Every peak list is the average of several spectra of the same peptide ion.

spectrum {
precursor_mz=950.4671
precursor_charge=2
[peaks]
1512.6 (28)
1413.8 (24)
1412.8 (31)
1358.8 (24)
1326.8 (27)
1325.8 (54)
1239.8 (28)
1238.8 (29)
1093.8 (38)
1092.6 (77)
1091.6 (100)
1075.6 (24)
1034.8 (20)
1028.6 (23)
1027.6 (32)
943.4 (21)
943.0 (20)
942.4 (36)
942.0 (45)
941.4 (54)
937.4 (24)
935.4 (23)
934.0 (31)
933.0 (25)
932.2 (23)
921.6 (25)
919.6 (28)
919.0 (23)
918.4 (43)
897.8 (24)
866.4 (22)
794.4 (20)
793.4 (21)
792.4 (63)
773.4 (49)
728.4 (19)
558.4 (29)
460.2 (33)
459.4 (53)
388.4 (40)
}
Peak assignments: y4 388.4; y5 +A 459.4; y6 +V 558.4; y8 +SM[Oxidation] 792.4; y10 +NQ 1034.8; y11 +G 1091.6; y12 +F 1238.8; y13 +S 1325.8; y14 +S 1412.8; b9 866.4; b15 1512.6; precursor-H2O²⁺ 941.4; y8+i 793.4; y11+i 1092.6; y12+i 1239.8; y13+i 1326.8; y14+i 1413.8
Sequence: GPVSFSSFGNQSM[Oxidation]VAGALK - 99%
Modified residues: oxidation on M13 | Explained intensity: 52% | Backbone bonds with an ion: 9 of 18

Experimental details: Sample species: Danio rerio. Precursors were fragmented using CID. Fragment tolerance: 0.5 m/z.